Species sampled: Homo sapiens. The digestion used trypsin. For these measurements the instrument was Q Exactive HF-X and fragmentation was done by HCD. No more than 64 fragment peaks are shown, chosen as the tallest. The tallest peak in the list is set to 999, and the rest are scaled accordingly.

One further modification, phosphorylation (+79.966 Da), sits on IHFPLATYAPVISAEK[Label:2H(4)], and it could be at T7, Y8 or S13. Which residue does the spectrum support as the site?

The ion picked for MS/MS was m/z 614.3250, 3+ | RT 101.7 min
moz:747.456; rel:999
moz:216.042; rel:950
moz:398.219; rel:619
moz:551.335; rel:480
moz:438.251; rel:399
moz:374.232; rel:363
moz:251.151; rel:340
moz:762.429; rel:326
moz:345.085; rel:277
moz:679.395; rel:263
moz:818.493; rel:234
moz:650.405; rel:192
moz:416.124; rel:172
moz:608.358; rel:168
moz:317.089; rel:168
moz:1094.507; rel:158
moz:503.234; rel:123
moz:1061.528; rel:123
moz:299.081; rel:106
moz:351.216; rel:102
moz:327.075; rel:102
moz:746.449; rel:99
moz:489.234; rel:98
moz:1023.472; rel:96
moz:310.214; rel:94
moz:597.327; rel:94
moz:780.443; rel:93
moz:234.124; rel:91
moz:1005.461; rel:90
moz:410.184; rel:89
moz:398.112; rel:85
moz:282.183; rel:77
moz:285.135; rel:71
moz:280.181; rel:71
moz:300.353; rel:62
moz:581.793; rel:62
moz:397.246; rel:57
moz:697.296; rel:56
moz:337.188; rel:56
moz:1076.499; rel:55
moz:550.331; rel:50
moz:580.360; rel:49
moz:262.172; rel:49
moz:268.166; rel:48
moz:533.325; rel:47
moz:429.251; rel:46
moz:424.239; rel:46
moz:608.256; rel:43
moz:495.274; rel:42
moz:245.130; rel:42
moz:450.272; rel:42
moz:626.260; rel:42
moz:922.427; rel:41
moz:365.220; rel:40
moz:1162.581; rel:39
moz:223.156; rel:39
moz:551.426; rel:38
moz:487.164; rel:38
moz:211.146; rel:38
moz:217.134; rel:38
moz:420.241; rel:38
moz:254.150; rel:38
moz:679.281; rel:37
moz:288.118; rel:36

Y8 is the site: IHFPLATY[Phospho]APVISAEK[Label:2H(4)]. With the modification on Y8 there is a fit to b7 at 780.443 and y9 at 1061.528; with it on T7 there is not. The evidence from y4 at 438.251, y5 at 551.335 and y7 at 747.456 fits Y8 and not S13.

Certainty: high, 99%
Peak identities:
280.181: y2
351.216: y3
438.251: y4
551.335: y5
650.405: y6
747.456: y7
374.232: y7^2
818.493: y8
1061.528: y9
1162.581: y10
581.793: y10^2
251.151: b2
398.219: b3
495.274: b4
608.358: b5
679.395: b6
780.443: b7
1023.472: b8
1094.507: b9
262.172: y2-18
420.241: y4-18
533.325: y5-18
762.429: b7-18
1005.461: b8-18
503.234: b8-18^2
1076.499: b9-18
223.156: a2
580.360: a5
211.146: int(PL)
217.134: int(FP-28)
245.130: int(FP)
268.166: int(APV)
282.183: int(PLA)
285.135: int(HF)
288.118: int(SAE)
310.214: int(PVI)
317.089: int(TY[Phospho]-28)
327.075: int(TY[Phospho]-18)
345.085: int(TY[Phospho])
397.246: int(PVIS)
398.112: int(ATY[Phospho]-18)
416.124: int(ATY[Phospho])
429.251: int(FPLA)
597.327: int(PVISAE)
626.260: int(PLATY[Phospho])
697.296: int(PLATY[Phospho]A)
216.042: immonium Y(ph)